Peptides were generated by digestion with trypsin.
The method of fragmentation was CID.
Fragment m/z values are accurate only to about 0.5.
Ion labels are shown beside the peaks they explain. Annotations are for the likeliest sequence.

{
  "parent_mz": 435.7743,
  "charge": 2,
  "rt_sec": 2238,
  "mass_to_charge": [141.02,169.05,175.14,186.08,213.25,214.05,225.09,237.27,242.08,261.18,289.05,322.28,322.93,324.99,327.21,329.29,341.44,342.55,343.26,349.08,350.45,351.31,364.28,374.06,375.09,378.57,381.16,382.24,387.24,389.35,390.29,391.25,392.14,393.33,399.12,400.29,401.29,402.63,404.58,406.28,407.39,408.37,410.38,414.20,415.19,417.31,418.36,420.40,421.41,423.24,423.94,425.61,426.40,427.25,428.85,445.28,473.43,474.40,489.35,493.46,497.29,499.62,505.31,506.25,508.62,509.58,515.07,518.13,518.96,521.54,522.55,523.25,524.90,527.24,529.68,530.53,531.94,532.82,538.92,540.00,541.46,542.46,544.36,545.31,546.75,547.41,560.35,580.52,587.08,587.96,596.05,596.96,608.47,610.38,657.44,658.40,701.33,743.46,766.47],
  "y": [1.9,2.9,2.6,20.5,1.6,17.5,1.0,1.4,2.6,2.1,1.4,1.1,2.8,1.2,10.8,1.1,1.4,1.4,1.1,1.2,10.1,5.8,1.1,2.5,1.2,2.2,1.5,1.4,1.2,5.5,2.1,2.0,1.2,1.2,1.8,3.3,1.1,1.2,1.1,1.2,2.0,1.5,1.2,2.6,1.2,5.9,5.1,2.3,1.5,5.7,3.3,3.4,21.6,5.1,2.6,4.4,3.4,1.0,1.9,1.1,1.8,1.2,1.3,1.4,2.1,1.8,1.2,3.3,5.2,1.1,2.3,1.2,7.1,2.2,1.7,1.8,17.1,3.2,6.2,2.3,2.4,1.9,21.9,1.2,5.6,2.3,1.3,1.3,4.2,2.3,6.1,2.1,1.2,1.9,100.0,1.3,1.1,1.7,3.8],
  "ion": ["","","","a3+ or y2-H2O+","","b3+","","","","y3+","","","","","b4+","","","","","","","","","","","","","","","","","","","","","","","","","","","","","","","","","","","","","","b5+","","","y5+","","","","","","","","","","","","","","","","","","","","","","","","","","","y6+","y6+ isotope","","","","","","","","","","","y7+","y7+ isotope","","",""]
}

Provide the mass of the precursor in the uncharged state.
M = (m/z − 1.00728) × 2 = 869.534 Da.

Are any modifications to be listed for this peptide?
Nope.

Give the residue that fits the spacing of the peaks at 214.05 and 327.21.
Here the gap is 113.16, a match for leucine or isoleucine (L/I) with its residue mass of 113.08.

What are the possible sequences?
GGVLVALGGK
Confidence in the match: 0.99
Runners-up: none

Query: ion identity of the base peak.
m/z 657.44, ion y7+, the last 7 residues (LVALGGK), charge 1+.

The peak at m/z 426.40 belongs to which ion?
m/z 426.40 corresponds to b5+, i.e. the first 5 residues (GGVLV), charge 1+.

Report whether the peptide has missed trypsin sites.
Missed cleavages: none.

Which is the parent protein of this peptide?
Aminopeptidase YsdC (ysdC, A0AAQ2UCN8, Roseburia intestinalis), residues 51 to 60 (shared; other genes: 1).